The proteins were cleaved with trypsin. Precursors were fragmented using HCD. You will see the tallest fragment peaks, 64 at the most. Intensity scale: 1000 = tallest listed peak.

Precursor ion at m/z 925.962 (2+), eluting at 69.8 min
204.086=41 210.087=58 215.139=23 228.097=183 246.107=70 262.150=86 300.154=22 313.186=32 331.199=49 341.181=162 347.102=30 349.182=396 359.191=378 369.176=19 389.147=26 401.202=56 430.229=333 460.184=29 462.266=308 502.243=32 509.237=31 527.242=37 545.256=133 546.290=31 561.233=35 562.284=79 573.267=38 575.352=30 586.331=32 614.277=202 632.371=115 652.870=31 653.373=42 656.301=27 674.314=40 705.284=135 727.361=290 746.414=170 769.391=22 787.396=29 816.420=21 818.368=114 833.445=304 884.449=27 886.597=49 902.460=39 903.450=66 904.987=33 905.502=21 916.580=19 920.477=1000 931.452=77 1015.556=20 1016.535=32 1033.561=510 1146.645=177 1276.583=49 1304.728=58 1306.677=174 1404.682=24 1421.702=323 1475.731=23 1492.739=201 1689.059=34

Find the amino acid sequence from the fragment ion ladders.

Precursor at m/z 925.962 and 2+, hence neutral mass 1849.909 Da.

Starting from water plus a proton (19.018), the y series reads from the C-terminus:
y2 262.150: +243.132 = possibly D + K, or R + S (order not shown)
y3 349.182: +87.032 = S
y4 462.266: +113.084 = L/I
y5 575.352: +113.086 = L/I
y6 632.371: +57.019 = G
y7 746.414: +114.043 = N
y8 833.445: +87.031 = S
y9 920.477: +87.032 = S
y10 1033.561: +113.084 = L/I
y11 1146.645: +113.084 = L/I
y12 1306.677: +160.032 = C(+57.02)
y13 1421.702: +115.025 = D
y14 1492.739: +71.037 = A
Spacing between the final y ion and MH+: 358.18 = an unresolved gap

b fragments, read from the N-terminus, starting with one proton (1.007):
b2 246.107: +245.100 = possibly M + N (order not shown)
b3 359.191: +113.084 = L/I
b4 430.229: +71.038 = A
b5 545.256: +115.027 = D
b6 705.284: +160.028 = C(+57.02)
b7 818.368: +113.084 = L/I
b8 931.452: +113.084 = L/I
b ion 1276.583: +345.131 = an unresolved gap

What the steps support is [gap 245.100]LADC[+57.0215]LLSSNGLLS[gap 243.132]; they leave the rest open. Mass does not tell L from I, so L stands for either.

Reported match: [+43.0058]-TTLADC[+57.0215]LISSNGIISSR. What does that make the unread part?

Gap 245.100 -> [+43.0058]-TT (245.101)
Gap 243.132 -> SR (243.133)
Its calculated mass is 1849.920 Da, and the precursor gives 1849.909.

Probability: 0.99
Ions assigned:
int. TL 215.139
b2-H2O 228.097
b2 246.107
y2 262.150
int. LAD 300.154
a3 331.199
b3-H2O 341.181
int. ADC[+57.0215] 347.102
y3 349.182
b3 359.191
int. DC[+57.0215]L 389.147
int. TLAD 401.202
b4 430.229
int. LADC[+57.0215] 460.184
y4 462.266
b5-H2O 527.242
b5 545.256
y5 575.352
y6 632.371
b6 705.284
y7 746.414
y8-NH3 816.420
b7 818.368
y8 833.445
y9-H2O 902.460
y9-NH3 903.450
y9 920.477
b8 931.452
y10-H2O 1015.556
y10-NH3 1016.535
y10 1033.561
y11 1146.645
b12 1276.583
y12 1306.677
y13-NH3 1404.682
y13 1421.702
y14 1492.739